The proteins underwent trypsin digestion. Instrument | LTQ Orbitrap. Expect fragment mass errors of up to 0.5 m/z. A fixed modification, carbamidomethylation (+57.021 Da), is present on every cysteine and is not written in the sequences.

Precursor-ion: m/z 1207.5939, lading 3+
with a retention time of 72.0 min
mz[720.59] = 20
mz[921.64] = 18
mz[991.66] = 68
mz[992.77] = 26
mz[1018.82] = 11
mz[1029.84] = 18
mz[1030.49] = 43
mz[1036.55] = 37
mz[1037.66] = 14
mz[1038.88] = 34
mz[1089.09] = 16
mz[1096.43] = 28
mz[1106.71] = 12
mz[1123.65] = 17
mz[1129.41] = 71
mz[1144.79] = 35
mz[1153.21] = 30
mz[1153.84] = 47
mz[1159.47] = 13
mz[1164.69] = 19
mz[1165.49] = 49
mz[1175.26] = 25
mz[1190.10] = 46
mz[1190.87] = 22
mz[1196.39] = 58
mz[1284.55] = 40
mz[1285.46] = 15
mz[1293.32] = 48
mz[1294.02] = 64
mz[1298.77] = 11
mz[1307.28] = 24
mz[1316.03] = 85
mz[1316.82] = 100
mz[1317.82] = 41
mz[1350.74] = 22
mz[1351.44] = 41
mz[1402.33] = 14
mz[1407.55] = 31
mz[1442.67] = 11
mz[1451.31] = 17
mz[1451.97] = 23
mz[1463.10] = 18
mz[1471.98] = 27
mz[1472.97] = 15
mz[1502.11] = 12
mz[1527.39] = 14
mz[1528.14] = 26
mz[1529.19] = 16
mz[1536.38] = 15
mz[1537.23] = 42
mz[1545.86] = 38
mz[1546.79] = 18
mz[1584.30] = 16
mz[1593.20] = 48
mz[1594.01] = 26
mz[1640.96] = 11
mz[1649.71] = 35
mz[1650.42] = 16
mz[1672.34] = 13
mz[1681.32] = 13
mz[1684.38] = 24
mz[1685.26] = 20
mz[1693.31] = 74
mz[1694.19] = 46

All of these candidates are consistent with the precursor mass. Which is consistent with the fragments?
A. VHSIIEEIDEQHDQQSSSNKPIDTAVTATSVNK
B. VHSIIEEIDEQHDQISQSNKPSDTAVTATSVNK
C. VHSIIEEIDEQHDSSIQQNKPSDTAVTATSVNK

A
b and y ion matches: 25 for A, 22 for B and 22 for C.

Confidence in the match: 99%
Peak annotations: 720.59 y_7 | 991.66 y_10 +TAV | 1106.71 y_11 +D | 1316.82 y_13 +PI | 1038.88 y_20²⁺ | 1096.43 y_21²⁺ +D | 1164.69 y_22²⁺ +H | 1293.32 y_24²⁺ +EQ | 1350.74 y_25²⁺ +D | 1407.55 y_26²⁺ +I | 1471.98 y_27²⁺ +E | 1536.38 y_28²⁺ +E | 1593.20 y_29²⁺ +I | 1649.71 y_30²⁺ +I | 1693.31 y_31²⁺ +S | 921.64 b_8 | 1036.55 b_9 +D | 1165.49 b_10 +E | 1545.86 b_13 +QHD | 1089.09 b_19²⁺ | 1153.21 b_20²⁺ +K | 1316.03 b_23²⁺ +PID | 1451.31 b_26²⁺ +TAV | 1502.11 b_27²⁺ +T | 1537.23 b_28²⁺ +A | 1298.77 y_13-H2O | 1029.84 y_20-H2O²⁺ | 992.77 y_10 13C | 1037.66 b_9 13C | 1317.82 y_13 13C | 1546.79 b_13 13C